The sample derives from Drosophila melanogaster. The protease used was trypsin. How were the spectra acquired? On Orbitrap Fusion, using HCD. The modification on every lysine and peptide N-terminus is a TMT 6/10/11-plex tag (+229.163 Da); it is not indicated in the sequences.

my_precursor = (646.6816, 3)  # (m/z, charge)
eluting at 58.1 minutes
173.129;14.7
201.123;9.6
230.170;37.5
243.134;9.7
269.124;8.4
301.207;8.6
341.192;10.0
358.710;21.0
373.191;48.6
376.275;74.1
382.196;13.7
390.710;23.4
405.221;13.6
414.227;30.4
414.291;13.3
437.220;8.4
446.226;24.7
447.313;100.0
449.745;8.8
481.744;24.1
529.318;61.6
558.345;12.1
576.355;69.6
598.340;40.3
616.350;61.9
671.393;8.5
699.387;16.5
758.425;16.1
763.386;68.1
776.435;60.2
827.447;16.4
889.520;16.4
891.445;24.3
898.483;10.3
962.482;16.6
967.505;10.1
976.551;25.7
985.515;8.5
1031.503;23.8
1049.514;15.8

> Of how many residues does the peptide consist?
It contains 14 residues.

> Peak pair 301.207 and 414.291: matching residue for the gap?
The step is 113.084; leucine or isoleucine (L/I) has residue mass 113.084 and matches it.

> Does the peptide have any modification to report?
Yes, the following: oxidation on M5.

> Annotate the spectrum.
376.275 is y1+ +K; 447.313 is y2+ +A; 576.355 is y3+ +E; 776.435 is y5+ +EA; 889.520 is y6+ +L; 976.551 is y7+ +S; 301.207 is b1+ +A; 414.291 is b2+ +L; 529.318 is b3+ +D; 616.350 is b4+ +S; 763.386 is b5+ +M[Oxidation]; 891.445 is b6+ +Q; 962.482 is b7+ +A; 1049.514 is b8+ +S; 558.345 is y3-H2O+; 758.425 is y5-H2O+; 598.340 is b4-H2O+; 699.387 is b5-CH4SO+; 827.447 is b6-CH4SO+; 898.483 is b7-CH4SO+; 985.515 is b8-CH4SO+; 1031.503 is b8-H2O+; 173.129 is internal SL-CO; 201.123 is internal SL; 243.134 is internal LE; 230.170 is cleaved tag

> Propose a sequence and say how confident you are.
ALDSM[Oxidation]QASLEAEAK, 99%